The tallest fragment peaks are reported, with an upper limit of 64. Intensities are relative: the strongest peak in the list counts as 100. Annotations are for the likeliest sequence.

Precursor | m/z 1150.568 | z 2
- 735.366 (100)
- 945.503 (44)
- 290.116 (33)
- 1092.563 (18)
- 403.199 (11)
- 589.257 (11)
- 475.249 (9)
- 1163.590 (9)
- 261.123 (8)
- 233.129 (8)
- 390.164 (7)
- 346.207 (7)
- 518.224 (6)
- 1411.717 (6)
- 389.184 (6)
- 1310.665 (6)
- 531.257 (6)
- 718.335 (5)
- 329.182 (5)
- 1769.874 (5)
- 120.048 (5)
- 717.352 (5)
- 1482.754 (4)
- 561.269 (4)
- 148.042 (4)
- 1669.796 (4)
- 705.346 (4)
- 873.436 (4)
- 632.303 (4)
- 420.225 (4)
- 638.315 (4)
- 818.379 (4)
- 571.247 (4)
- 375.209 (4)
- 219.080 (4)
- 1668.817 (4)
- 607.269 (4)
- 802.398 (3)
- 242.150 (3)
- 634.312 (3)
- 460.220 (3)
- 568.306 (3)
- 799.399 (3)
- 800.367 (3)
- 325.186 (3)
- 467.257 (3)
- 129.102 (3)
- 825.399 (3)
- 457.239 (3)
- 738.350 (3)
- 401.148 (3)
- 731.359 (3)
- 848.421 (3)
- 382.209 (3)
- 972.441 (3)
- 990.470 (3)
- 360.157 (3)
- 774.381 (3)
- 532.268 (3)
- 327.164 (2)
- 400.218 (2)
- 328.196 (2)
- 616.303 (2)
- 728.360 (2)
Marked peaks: y3 346.207; y4 475.249; y5 638.315; y6 735.366; y8 945.503; y9 1092.563; y10 1163.590; y11 1310.665; y12 1411.717; y13 1482.754; y15 1668.817; y16 1769.874; b3 290.116; b4 403.199; b5 531.257; b6 632.303; b8 818.379; y1-18 129.102; y3-18 328.196; y3-17 329.182; y4-18 457.239; y6-18 717.352; y6-17 718.335; b5-64 467.257; b6-64 568.306; b8-18 800.367; b10-18 972.441; internal-AM[Oxidation] 219.080; internal-M[Oxidation]L-28 233.129; internal-LQ 242.150; internal-M[Oxidation]L 261.123; internal-M[Oxidation]LQ 389.184; internal-PYE 390.164; internal-LQTG 400.218; internal-AM[Oxidation]LQ 460.220; internal-PYEQ 518.224; internal-PYEQA 589.257; internal-PIPYEQ 728.360
Suggested sequence: AAM[Oxidation]LQTGEATFAFPIPYEQAK
Reliability: 99%
Molecular formula: C105H158N24O32S
Calculated monoisotopic mass: 2299.1195 Da
Intensity explained: 81%
Bond coverage: 14 of 20
Neutral mass: 2299.121 Da

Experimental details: Proteins were proteolysed with trypsin. How were the spectra acquired? On Q Exactive, using HCD.